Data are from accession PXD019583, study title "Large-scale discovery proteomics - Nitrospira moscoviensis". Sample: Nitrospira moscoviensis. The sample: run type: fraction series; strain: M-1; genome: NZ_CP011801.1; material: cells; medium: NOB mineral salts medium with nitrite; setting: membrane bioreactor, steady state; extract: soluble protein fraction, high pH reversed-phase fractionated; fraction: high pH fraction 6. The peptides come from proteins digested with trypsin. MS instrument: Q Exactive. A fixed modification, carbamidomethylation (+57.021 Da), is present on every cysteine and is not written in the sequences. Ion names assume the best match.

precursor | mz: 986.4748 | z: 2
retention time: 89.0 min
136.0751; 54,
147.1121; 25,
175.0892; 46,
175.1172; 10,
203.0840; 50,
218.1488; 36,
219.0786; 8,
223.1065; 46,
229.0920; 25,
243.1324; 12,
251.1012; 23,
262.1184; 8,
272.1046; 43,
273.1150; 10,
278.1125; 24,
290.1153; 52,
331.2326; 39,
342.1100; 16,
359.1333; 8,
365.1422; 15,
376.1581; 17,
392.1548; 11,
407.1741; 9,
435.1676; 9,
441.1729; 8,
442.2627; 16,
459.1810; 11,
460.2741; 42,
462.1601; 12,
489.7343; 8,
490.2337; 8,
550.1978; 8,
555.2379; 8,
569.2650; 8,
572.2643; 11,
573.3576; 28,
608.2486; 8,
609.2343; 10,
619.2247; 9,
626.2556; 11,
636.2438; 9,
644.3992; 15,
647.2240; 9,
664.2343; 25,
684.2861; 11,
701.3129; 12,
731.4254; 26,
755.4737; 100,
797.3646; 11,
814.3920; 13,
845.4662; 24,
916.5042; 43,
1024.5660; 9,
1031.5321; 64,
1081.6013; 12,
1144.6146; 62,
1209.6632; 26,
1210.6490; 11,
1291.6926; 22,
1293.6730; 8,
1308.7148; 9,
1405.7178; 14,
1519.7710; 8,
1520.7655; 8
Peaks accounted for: {"147.1121": "y1 +K", "218.1488": "y2 +A", "331.2326": "y3 +L", "460.2741": "y4 +E", "573.3576": "y5 +L", "644.3992": "y6 +A", "731.4254": "y7 +S", "845.4662": "y8 +N", "916.5042": "y9 +A", "1031.5321": "y10 +D", "1144.6146": "y11 +L", "1291.6926": "y12 +F", "1405.7178": "y13 +N", "1519.7710": "y14 +N", "203.0840": "b2 +AM", "290.1153": "b3 +S", "442.2627": "y4-H2O", "272.1046": "b3-H2O", "435.1676": "b4-H2O", "550.1978": "b5-NH3", "664.2343": "b6-NH3", "175.0892": "a2", "262.1184": "a3", "219.0786": "internal MS", "223.1065": "internal SY-CO", "229.0920": "internal NN", "243.1324": "internal LE", "251.1012": "internal SY", "278.1125": "internal YN", "365.1422": "internal SYN", "376.1581": "internal NNF", "392.1548": "internal YNN", "136.0751": "immonium Y", "1520.7655": "y14 iso1"}
Assignment: AMSYNNFLDANSALELAK
Match confidence: 99%
Alternatives: none close
PTMs: none | Formula: C86H134N22O29S | Calculated mass: 1970.9408 Da | Mass error: -2.9 ppm | Share of listed intensity explained: 70% | Backbone bonds with an ion: 16 of 17 | Protein match: Bifunctional purine biosynthesis protein PurH (purH, A0A0K2GBZ2) | Location: 249-266 | Species: Nitrospira moscoviensis | Order not fixed by the main ion series: A1-M2